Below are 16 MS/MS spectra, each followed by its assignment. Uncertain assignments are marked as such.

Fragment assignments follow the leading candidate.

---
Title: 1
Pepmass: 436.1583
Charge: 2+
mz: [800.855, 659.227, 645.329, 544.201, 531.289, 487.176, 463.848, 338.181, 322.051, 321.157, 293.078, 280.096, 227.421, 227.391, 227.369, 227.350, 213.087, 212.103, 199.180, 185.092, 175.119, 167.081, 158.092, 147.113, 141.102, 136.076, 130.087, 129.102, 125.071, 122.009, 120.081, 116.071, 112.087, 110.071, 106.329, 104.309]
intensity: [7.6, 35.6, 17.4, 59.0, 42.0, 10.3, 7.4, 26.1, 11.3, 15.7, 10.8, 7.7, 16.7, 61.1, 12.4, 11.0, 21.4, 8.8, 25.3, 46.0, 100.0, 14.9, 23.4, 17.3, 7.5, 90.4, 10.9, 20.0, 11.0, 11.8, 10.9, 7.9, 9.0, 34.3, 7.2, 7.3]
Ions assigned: 175.119 (y_1) | 338.181 (y_2) | 487.176 (y_3) | 544.201 (y_4) | 659.227 (y_5) | 213.087 (b_2) | 158.092 (y_1-NH3) | 321.157 (y_2-NH3) | 185.092 (a_2) | 322.051 (int. DGC[Methylthio]) | 112.087 (imm R-NH3) | 136.076 (imm Y)
Matches:
1) DPDGC[Methylthio]YR	confident, 99%
Order not fixed by the main ion series: D1-P2

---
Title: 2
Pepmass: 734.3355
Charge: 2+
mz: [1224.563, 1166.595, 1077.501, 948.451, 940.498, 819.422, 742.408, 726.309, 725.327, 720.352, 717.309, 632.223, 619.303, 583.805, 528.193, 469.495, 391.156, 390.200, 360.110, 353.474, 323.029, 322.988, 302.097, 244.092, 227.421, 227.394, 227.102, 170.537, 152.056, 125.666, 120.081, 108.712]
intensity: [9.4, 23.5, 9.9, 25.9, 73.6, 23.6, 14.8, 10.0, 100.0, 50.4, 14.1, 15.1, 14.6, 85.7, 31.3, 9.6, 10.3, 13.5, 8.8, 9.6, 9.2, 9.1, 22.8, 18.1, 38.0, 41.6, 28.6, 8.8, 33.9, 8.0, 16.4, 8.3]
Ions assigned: 390.200 (y_3) | 619.303 (y_5) | 720.352 (y_6) | 819.422 (y_7) | 948.451 (y_8) | 1077.501 (y_9) | 1224.563 (y_10) | 244.092 (b_2) | 391.156 (b_3) | 632.223 (b_5-NH3) | 725.327 (precursor-H2O 2+) | 120.081 (imm F)
Matches:
1) QDFEEVTTQNEK	confident, 99%
Order not fixed by the main ion series: Q1-D2, T8-Q9, N10-K12

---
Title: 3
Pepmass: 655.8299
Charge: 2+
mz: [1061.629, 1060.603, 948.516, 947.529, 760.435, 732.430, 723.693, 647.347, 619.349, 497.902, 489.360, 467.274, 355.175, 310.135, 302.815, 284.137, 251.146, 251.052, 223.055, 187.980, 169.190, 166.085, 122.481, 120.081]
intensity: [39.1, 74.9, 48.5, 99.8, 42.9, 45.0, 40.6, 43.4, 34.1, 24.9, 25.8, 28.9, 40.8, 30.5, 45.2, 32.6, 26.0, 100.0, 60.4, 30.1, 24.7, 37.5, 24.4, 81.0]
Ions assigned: 619.349 (y_5) | 732.430 (y_6) | 947.529 (y_8) | 1060.603 (y_9) | 251.052 (b_2) | 223.055 (a_2)
Matches:
1) TC[Methylthio]LSQLLDIMK	probable, 90%
Order not fixed by the main ion series: T1-C2, S4-Q5, L7-K11

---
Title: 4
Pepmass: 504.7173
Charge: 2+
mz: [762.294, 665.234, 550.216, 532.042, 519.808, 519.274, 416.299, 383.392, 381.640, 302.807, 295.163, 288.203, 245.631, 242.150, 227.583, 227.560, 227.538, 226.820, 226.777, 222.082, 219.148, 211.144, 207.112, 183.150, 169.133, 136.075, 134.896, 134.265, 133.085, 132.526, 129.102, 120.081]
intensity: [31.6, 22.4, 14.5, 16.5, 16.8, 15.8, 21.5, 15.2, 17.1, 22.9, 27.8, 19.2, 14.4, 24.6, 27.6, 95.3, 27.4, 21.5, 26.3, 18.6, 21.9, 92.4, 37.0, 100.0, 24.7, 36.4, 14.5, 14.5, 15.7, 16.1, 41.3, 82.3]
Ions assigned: 550.216 (y_4) | 665.234 (y_5) | 762.294 (y_6) | 219.148 (a_2) | 120.081 (imm F)
Matches:
1) FVPDEC[Methylthio]PR	probable, 90%
Order not fixed by the main ion series: F1-V2, E5-R8

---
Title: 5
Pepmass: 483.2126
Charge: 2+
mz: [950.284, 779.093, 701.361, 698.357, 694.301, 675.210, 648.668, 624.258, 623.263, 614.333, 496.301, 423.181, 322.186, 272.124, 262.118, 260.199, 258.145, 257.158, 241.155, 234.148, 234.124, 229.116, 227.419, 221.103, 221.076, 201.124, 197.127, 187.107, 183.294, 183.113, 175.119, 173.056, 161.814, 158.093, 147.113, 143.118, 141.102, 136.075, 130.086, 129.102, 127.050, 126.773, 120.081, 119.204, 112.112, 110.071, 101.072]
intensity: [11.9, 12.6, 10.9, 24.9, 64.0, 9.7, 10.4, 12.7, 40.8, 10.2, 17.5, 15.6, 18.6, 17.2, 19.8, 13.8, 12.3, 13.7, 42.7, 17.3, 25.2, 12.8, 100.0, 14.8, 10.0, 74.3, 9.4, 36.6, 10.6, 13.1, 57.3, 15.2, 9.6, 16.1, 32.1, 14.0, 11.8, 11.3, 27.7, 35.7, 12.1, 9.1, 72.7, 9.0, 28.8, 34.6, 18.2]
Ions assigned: 175.119 (y_1) | 423.181 (y_3) | 623.263 (y_5) | 694.301 (y_6) | 173.056 (b_2) | 272.124 (b_3) | 158.093 (y_1-NH3) | 257.158 (y_2-NH3)
Matches:
1) GDVAAEC[Methylthio]VR	confident, 98%
Order not fixed by the main ion series: G1-D2, A5-E6, C7-V8

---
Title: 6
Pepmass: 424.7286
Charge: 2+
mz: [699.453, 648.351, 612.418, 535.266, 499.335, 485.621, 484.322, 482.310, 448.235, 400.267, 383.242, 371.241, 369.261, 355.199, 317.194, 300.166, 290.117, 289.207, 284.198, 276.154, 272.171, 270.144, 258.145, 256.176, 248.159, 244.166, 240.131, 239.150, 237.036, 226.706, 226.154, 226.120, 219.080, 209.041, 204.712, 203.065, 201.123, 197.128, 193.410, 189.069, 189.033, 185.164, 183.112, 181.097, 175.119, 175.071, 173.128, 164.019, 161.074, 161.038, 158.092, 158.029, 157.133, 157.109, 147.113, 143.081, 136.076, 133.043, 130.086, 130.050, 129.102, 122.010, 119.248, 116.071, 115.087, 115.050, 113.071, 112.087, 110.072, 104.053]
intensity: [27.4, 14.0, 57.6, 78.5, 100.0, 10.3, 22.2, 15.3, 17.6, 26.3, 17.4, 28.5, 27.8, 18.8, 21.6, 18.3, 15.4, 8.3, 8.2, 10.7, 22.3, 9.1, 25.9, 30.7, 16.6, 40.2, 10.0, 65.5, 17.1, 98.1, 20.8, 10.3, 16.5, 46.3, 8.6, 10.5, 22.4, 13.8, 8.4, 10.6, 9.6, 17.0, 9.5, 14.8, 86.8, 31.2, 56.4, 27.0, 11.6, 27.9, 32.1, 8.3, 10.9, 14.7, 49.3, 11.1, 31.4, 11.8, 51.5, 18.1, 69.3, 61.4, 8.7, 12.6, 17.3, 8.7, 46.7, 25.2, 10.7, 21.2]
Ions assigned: 147.113 (y_1) | 244.166 (y_2) | 400.267 (y_3) | 499.335 (y_4) | 612.418 (y_5) | 699.453 (y_6) | 237.036 (b_2) | 129.102 (y_1-H2O) | 130.086 (y_1-NH3) | 226.154 (y_2-H2O) | 383.242 (y_3-NH3) | 482.310 (y_4-NH3) | 122.010 (a_1) | 209.041 (a_2) | 369.261 (int. LVR) | 112.087 (imm R-NH3)
Matches:
1) C[Methylthio]SLVRPK	confident, 99%
Order not fixed by the main ion series: none

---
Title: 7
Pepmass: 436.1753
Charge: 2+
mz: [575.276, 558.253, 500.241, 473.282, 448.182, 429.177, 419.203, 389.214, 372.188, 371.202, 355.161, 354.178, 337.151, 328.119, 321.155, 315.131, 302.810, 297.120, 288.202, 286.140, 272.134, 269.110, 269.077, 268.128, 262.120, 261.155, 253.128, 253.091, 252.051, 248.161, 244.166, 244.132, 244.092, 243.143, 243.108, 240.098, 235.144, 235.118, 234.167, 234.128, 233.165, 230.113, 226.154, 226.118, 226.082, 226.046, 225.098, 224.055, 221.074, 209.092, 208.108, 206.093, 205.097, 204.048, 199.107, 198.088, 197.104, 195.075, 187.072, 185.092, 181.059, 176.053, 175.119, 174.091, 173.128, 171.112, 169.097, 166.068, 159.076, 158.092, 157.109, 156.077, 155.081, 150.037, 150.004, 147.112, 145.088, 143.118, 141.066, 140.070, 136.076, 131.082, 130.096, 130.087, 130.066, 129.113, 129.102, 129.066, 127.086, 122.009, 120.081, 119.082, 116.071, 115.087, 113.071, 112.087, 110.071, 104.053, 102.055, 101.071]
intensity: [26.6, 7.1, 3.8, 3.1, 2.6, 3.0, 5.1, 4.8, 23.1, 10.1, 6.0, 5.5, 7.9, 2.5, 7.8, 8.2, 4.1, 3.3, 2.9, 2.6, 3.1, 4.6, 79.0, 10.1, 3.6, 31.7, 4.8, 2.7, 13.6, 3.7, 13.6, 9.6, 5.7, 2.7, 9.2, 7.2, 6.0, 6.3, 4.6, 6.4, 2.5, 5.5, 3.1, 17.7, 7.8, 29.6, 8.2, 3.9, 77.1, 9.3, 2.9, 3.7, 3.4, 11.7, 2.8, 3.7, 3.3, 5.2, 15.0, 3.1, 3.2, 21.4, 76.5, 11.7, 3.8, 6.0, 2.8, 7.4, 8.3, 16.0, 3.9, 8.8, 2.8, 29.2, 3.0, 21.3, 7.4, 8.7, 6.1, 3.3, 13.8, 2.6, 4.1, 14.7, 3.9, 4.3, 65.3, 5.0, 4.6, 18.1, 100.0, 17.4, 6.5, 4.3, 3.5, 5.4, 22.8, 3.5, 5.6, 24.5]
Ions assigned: 147.112 (y_1) | 261.155 (y_2) | 389.214 (y_3) | 575.276 (y_5) | 129.102 (y_1-H2O) | 130.087 (y_1-NH3) | 243.143 (y_2-H2O) | 244.132 (y_2-NH3) | 371.202 (y_3-H2O) | 372.188 (y_3-NH3) | 500.241 (y_4-H2O) | 558.253 (y_5-NH3) | 122.009 (a_1) | 269.077 (a_2) | 297.120 (int. GEQ-H2O) | 315.131 (int. GEQ) | 101.071 (imm Q) | 102.055 (imm E) | 120.081 (imm F)
Matches:
1) C[Methylthio]FGEQNK	probable, 90%
Order not fixed by the main ion series: C1-F2, G3-E4

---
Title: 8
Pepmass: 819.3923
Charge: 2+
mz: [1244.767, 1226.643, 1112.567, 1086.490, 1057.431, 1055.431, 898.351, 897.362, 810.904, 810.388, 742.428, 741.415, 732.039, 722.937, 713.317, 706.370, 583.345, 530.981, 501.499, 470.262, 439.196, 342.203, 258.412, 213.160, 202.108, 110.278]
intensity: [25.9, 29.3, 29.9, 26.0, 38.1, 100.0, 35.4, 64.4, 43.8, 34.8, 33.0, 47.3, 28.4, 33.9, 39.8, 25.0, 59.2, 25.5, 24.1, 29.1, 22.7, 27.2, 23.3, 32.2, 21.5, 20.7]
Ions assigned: 897.362 (y_7) | 1055.431 (y_9) | 713.317 (y_12 2+) | 213.160 (b_2) | 342.203 (b_3) | 470.262 (b_4) | 583.345 (b_5) | 741.415 (b_7) | 810.388 (precursor-H2O 2+)
Matches:
1) VIEQLGTPC[Methylthio]PEFMK	probable, 90%
Order not fixed by the main ion series: V1-I2, G6-T7, P8-K14

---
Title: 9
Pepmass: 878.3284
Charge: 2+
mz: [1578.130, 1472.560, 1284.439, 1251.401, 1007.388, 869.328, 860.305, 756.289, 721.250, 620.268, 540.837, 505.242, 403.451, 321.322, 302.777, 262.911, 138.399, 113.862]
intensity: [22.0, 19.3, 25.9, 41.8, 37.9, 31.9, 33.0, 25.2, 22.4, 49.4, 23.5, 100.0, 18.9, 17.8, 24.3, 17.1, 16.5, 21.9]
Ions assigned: 505.242 (y_4) | 620.268 (y_5) | 1007.388 (y_8) | 1284.439 (y_10) | 756.289 (y_12 2+) | 1251.401 (b_10) | 869.328 (precursor-H2O 2+)
Matches:
1) EDLNC[Methylthio]QEEEDPM[Oxidation]NK	probable, 90%
Order not fixed by the main ion series: E1-D2, L3-N4, C5-Q6, P11-K14

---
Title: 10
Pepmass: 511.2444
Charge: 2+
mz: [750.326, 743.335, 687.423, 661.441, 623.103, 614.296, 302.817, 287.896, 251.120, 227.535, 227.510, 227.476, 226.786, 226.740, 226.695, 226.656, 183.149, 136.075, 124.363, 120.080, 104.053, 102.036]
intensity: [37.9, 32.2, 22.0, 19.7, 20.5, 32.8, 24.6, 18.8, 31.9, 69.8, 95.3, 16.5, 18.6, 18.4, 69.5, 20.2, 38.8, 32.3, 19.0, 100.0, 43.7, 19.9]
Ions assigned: 750.326 (b_7)
Matches:
1) TGISEC[Methylthio]LPR	possible, 60%
2) anything else	possible, 40%

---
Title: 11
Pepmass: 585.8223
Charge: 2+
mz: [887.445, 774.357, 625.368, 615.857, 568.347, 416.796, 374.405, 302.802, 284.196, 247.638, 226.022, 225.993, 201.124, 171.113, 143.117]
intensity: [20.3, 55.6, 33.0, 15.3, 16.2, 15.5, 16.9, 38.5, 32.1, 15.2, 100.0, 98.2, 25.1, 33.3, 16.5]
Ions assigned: 568.347 (y_6) | 625.368 (y_7) | 774.357 (y_8) | 887.445 (y_9) | 171.113 (b_2) | 284.196 (b_3) | 143.117 (a_2)
Matches:
1) VALLC[Methylthio]GPPGLGK	probable, 90%
Order not fixed by the main ion series: V1-A2, P7-K12

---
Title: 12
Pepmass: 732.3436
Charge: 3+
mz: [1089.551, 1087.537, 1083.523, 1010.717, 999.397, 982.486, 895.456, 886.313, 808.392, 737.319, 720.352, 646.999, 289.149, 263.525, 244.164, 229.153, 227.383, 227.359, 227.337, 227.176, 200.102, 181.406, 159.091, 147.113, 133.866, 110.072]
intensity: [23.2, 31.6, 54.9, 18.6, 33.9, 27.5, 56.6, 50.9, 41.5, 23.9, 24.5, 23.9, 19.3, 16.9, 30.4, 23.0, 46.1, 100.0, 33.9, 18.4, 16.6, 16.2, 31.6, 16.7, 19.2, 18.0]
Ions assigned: 147.113 (y_1) | 895.456 (y_7) | 982.486 (y_8) | 1083.523 (y_9) | 737.319 (b_6) | 886.313 (b_7) | 999.397 (b_8) | 110.072 (imm H)
Matches:
1) HEQVENC[Methylthio]LLTSPFEDIFK	probable, 90%
Order not fixed by the main ion series: H1-N6, P12-F17

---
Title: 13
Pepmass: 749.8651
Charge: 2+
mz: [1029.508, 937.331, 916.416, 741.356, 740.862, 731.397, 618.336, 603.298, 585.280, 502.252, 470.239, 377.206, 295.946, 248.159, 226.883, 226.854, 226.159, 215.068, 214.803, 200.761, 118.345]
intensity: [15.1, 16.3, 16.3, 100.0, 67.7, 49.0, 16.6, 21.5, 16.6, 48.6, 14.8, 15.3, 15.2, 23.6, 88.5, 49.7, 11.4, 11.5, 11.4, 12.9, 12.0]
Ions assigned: 916.416 (y_9) | 1029.508 (y_10) | 470.239 (b_4) | 740.862 (precursor-H2O 2+) | 741.356 (precursor-NH3 2+)
Matches:
1) QVNQISGAHNTSDK	possible, 60%
2) anything else	possible, 40%

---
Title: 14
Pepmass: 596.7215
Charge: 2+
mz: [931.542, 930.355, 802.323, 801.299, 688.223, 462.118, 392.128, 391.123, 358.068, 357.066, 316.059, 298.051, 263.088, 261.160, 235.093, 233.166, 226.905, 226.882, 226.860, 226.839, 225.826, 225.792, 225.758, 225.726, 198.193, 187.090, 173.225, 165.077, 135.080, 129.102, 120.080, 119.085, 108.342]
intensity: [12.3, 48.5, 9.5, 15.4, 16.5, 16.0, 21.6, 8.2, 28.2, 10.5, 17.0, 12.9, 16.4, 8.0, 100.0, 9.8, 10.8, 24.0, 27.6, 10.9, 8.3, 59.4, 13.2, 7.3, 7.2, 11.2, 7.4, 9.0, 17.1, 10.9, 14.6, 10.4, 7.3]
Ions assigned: 688.223 (y_6) | 801.299 (y_7) | 930.355 (y_8) | 263.088 (b_2) | 392.128 (b_3) | 129.102 (y_1-H2O) | 235.093 (a_2)
Matches:
1) C[Methylthio]IELC[Methylthio]C[Methylthio]GSVK	probable, 90%
Order not fixed by the main ion series: C1-I2, C5-K10

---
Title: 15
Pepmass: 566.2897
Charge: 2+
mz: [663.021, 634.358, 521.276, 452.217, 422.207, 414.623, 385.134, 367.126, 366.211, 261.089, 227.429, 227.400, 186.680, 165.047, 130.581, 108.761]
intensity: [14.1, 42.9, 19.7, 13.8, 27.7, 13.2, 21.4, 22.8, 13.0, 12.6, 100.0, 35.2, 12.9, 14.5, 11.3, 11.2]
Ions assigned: 422.207 (y_4) | 521.276 (y_5) | 634.358 (y_6) | 385.134 (b_4) | 367.126 (b_4-H2O)
Matches:
1) [Gln->pyro-Glu]-QGDTILVSGMK	probable, 90%
Order not fixed by the main ion series: Q1-T4, S8-K11

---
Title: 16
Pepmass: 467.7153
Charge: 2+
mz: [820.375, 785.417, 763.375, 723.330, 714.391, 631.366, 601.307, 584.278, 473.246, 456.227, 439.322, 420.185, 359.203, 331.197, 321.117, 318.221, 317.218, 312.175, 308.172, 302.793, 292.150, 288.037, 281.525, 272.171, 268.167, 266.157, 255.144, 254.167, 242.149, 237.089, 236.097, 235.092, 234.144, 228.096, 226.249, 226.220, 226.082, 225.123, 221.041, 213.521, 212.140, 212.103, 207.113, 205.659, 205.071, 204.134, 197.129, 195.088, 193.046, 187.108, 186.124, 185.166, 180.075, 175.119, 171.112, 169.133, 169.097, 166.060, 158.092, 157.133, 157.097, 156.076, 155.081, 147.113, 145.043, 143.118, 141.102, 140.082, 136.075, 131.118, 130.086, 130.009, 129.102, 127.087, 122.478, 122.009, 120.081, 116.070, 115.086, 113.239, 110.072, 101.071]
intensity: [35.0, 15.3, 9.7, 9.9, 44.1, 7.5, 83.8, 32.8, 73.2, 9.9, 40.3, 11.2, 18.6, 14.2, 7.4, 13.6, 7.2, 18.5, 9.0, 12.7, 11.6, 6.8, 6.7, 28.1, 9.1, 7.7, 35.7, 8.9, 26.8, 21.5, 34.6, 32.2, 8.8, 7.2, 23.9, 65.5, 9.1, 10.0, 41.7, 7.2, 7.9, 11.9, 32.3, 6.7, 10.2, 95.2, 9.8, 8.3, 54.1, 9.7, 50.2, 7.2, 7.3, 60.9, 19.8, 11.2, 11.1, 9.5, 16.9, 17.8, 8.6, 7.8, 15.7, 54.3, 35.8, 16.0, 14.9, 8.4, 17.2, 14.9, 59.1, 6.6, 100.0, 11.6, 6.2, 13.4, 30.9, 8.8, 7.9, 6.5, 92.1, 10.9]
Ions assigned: 175.119 (y_1) | 272.171 (y_2) | 359.203 (y_3) | 473.246 (y_4) | 601.307 (y_5) | 714.391 (y_6) | 785.417 (y_7) | 221.041 (b_2) | 158.092 (y_1-NH3) | 255.144 (y_2-NH3) | 584.278 (y_5-NH3) | 292.150 (y_5-H2O 2+) | 122.009 (a_1) | 193.046 (a_2) | 101.071 (imm Q)
Matches:
1) C[Methylthio]ALQNSPR	confident, 99%
Order not fixed by the main ion series: none

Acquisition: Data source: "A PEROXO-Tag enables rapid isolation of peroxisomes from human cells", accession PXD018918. The sample derives from Homo sapiens. Protein digestion was performed with trypsin. The experiment used Q Exactive HF-X as its mass spectrometer.